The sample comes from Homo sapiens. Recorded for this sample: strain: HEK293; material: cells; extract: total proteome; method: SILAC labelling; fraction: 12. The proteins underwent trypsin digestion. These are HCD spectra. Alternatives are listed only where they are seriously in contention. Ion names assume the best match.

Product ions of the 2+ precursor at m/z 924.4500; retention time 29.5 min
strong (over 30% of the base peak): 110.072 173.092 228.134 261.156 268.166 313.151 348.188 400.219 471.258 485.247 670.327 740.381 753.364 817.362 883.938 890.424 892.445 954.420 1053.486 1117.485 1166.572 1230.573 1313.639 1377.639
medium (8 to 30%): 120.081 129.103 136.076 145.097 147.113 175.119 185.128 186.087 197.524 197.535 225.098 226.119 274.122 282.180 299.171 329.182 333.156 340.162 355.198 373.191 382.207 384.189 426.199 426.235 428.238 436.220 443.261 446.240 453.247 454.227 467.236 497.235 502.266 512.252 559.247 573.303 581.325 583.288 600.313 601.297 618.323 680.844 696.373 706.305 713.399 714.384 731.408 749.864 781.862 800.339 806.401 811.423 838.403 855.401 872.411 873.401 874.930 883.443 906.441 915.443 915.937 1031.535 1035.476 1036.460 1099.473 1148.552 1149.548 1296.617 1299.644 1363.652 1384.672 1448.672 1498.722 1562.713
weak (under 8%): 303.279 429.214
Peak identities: 147.113 -> y1, 261.156 -> y2, 348.188 -> y3, 485.247 -> y4, 670.327 -> y6, 817.362 -> y7, 954.420 -> y8, 1117.485 -> y9, 559.247 -> y9 2+, 1230.573 -> y10, 1377.639 -> y11, 1448.672 -> y12, 1562.713 -> y13, 781.862 -> y13 2+, 838.403 -> y14 2+, 173.092 -> b2, 400.219 -> b4, 471.258 -> b5, 618.323 -> b6, 731.408 -> b7, 1031.535 -> b9, 1363.652 -> b12, 129.103 -> y1-H2O, 467.236 -> y4-H2O, 753.364 -> y7-CH4SO, 800.339 -> y7-NH3, 890.424 -> y8-CH4SO, 1053.486 -> y9-CH4SO, 1099.473 -> y9-H2O, 1166.572 -> y10-CH4SO, 1313.639 -> y11-CH4SO, 1384.672 -> y12-CH4SO, 1498.722 -> y13-CH4SO, 749.864 -> y13-CH4SO 2+, 806.401 -> y14-CH4SO 2+, 268.166 -> b3-H2O, 382.207 -> b4-H2O, 453.247 -> b5-H2O, 454.227 -> b5-NH3, 600.313 -> b6-H2O, 601.297 -> b6-NH3, 713.399 -> b7-H2O, 714.384 -> b7-NH3, 1299.644 -> b12-CH4SO, 145.097 -> a2, 443.261 -> a5, 892.445 -> p-CH4SO 2+, 915.443 -> p-H2O 2+, 915.937 -> p-NH3 2+, 186.087 -> internal NA, 225.098 -> internal HS, 228.134 -> internal LN, 299.171 -> internal LNA, 329.182 -> internal TLN, 333.156 -> internal NAF, 446.240 -> internal LNAF, 110.072 -> imm H, 120.081 -> imm F, 136.076 -> imm Y
ID: ATLNAFLYHM[Oxidation]GQHSNK
Probability correct: 99%
Modified residues: oxidation on M10
Chemical formula: C81H122N24O24S
Monoisotopic mass: 1846.8785 Da
Error: +3.8 ppm
Share of listed intensity explained: 74%
Residues the ladder does not order: A1-T2, G11-Q12